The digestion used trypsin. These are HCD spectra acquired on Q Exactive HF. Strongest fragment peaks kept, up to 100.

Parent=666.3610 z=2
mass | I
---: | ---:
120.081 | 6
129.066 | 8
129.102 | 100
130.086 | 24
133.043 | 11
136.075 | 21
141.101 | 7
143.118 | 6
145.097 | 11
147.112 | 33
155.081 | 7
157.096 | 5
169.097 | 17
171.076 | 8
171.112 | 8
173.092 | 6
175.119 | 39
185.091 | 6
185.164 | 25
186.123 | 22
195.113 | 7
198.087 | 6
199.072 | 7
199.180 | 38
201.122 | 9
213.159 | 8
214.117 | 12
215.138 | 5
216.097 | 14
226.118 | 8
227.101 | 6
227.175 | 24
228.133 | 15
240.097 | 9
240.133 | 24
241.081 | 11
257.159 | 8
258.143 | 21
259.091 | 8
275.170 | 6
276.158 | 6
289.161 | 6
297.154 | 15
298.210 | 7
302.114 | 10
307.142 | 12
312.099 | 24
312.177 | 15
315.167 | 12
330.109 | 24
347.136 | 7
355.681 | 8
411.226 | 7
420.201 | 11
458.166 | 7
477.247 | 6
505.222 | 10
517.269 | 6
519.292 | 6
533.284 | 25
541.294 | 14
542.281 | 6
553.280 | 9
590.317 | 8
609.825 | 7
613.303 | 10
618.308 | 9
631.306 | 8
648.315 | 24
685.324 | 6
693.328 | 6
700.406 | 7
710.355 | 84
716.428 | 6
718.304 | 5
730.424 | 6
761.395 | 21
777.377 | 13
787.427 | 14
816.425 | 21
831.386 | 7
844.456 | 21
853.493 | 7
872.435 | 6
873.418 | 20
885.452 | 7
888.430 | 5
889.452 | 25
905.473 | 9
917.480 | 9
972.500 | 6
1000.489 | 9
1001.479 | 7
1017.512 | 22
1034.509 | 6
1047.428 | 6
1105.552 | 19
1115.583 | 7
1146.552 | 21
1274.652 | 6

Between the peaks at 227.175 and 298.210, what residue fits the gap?
The peaks are 71.035 apart, matching alanine (A) with residue mass 71.037.

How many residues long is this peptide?
Its length is 11 residues.

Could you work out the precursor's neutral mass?
1330.707 Da, obtained as 2 × (m/z − 1.00728).

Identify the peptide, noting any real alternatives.
LLAEKEEMLQK
Certainty: very high, 99%
Lower-ranked matches: none found

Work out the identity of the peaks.
y1-H2O = 129.10, a2 = 199.18, y1 = 147.11, y1-NH3 = 130.09, b2 = 227.18, y2-NH3 = 258.14, y9 = 1105.55, y6 = 777.38, y7 = 905.47, y9 2+ = 553.28, y2-H2O = 257.16, y5-NH3 = 631.31, y10 2+ = 609.83, b3 = 298.21, y8 = 1034.51, y2 = 275.17, y4 = 519.29

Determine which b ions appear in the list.
b2 and b3.

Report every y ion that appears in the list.
y1, y2, y4, y6, y7, y8, y9 and y10.

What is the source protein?
Spindle assembly abnormal protein 6 homolog (Sass6, Q80UK7), residues 414 to 424.

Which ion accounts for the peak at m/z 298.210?
mz=298.210; ion=b3; description=the first 3 residues (LLA), charge 1+